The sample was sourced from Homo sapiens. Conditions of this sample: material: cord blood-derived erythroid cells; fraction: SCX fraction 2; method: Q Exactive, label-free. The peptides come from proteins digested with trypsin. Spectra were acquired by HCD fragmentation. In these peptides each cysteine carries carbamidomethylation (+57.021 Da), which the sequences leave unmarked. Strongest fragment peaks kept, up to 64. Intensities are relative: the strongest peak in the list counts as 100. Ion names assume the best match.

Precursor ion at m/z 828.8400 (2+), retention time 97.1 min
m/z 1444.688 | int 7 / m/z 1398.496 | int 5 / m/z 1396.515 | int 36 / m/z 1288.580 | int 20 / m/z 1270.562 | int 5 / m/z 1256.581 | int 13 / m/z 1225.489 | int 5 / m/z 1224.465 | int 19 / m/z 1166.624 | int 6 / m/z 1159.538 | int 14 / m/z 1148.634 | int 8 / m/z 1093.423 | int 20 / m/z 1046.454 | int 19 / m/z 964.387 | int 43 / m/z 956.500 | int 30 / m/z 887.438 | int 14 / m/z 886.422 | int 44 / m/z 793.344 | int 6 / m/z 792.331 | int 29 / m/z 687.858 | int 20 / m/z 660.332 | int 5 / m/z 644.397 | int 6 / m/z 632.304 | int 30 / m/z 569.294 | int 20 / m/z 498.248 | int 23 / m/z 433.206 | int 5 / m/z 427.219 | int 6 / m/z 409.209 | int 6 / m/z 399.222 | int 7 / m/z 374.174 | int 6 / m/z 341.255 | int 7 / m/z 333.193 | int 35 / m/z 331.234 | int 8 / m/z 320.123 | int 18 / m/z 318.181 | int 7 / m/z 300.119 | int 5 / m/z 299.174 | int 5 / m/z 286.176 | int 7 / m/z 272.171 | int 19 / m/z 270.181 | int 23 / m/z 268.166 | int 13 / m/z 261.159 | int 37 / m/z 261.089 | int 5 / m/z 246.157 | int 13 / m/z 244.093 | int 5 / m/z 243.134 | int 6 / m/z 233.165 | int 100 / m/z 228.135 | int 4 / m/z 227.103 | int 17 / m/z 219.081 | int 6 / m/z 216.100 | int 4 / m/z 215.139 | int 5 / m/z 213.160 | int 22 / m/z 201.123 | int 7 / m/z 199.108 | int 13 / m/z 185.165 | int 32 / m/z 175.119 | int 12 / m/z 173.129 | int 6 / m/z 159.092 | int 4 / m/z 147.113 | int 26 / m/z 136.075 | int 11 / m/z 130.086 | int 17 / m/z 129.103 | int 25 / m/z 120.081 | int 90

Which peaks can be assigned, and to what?
imm. F (120.08), y1-H2O (129.10), y1-NH3 (130.09), y1 (147.11), imm. W (159.09), a2 (233.17), int(ME) (261.09), b2 (261.16), int(PSD) (300.12), b3 (318.18), int(FGN[Deamidated]) (320.12), y2 (333.19), b4 (433.21), y5 (632.30), y6 (792.33), y8 (964.39), y9 (1093.42), y10 (1224.47), y12 (1396.52)

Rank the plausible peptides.
LFGN[Deamidated]MEGDCPSDWK
Estimated probability: 99%

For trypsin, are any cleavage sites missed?
No missed cleavages.

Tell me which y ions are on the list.
y1, y2, y5, y6, y8, y9, y10 and y12.

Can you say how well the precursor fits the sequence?
theoretical_mz=828.8371; error=+3.5 ppm.

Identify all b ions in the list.
b2, b3 and b4.